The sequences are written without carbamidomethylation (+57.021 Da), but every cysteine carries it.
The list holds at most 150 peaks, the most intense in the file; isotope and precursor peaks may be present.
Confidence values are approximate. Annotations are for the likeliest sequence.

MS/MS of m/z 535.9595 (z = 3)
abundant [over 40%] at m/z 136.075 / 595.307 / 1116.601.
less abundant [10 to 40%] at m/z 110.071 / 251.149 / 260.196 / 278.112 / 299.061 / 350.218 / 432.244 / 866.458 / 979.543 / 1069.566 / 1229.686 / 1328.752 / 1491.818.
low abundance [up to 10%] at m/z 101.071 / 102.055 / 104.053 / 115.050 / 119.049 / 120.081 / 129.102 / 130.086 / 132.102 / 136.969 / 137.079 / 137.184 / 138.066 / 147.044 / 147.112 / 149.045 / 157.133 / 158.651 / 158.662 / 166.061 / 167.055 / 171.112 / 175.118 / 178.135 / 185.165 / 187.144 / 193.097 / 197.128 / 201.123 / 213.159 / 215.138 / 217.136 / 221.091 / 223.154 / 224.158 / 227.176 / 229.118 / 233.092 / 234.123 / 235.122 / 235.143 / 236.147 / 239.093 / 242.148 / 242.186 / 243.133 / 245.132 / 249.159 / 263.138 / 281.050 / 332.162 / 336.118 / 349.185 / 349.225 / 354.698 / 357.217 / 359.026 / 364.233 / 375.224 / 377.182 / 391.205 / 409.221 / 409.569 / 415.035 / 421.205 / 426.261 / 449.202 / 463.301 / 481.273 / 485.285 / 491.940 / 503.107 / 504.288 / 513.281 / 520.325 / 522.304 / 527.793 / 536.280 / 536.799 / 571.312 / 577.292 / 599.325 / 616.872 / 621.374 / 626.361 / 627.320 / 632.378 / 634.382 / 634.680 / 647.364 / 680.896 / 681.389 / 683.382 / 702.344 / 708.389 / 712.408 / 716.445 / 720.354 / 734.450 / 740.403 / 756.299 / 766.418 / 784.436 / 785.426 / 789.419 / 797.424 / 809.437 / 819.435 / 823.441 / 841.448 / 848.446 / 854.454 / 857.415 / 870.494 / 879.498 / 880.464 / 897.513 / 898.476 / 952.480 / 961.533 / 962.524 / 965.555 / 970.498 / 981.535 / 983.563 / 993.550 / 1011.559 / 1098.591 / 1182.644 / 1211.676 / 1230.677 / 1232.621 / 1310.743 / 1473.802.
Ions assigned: 147.112 y1 | 260.196 y2 | 375.224 y3 | 432.244 y4 | 595.307 y5 | 708.389 y6 | 354.698 y6++ | 809.437 y7 | 866.458 y8 | 979.543 y9 | 1116.601 y10 | 1229.686 y11 | 1328.752 y12 | 1491.818 y13 | 115.050 b2 | 278.112 b3 | 377.182 b4 | 627.320 b6 | 740.403 b7 | 797.424 b8 | 898.476 b9 | 1011.559 b10 | 129.102 y1-H2O | 130.086 y1-NH3 | 242.186 y2-H2O | 577.292 y5-H2O | 848.446 y8-H2O | 961.533 y9-H2O | 962.524 y9-NH3 | 481.273 y9-H2O++ | 1098.591 y10-H2O | 1211.676 y11-H2O | 1310.743 y12-H2O | 1473.802 y13-H2O | 880.464 b9-H2O | 993.550 b10-H2O | 349.185 a4 | 599.325 a6 | 712.408 a7 | 983.563 a10 | 171.112 int IG | 185.165 int VL-CO | 187.144 int TI-CO | 193.097 int GY-CO | 197.128 int TI-H2O | 201.123 int DL-CO | 213.159 int VL | 215.138 int TI | 221.091 int GY | 223.154 int LH-CO | 229.118 int DL | 235.143 int YV-CO | 251.149 int LH | 263.138 int YV | 336.118 int YGD | 350.218 int VLH | 364.233 int LHI | 409.221 int HIGT | 449.202 int IYGD | 463.301 int VLHI | 513.281 int YVLH | 110.071 imm(H) | 136.075 imm(Y) | 137.079 imm(Y) 13C | 224.158 int LH-CO 13C | 236.147 int YV-CO 13C
Proposed peptides:
1. GGYVLHIGTIYGDLK [99%]
Mods: none
Molecular formula: C75H116N18O21
Calculated monoisotopic mass: 1604.8562 Da
Error: +0.3 ppm
Bond coverage: 13 of 14
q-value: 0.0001
Organism: Homo sapiens
Measured neutral mass: 1604.857 Da
Order not shown by the fragments: none

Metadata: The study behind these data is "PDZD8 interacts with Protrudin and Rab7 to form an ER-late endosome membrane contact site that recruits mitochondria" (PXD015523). Material from Homo sapiens was analysed. Sample conditions: strain: HCT116; material: cells; treatment: DSP crosslinking; extract: immunoprecipitation, on-bead tryptic digest. The protease here was trypsin. Spectra were acquired on Q Exactive Plus. Fragments with a clear isotope pattern were recalculated as singly charged ions.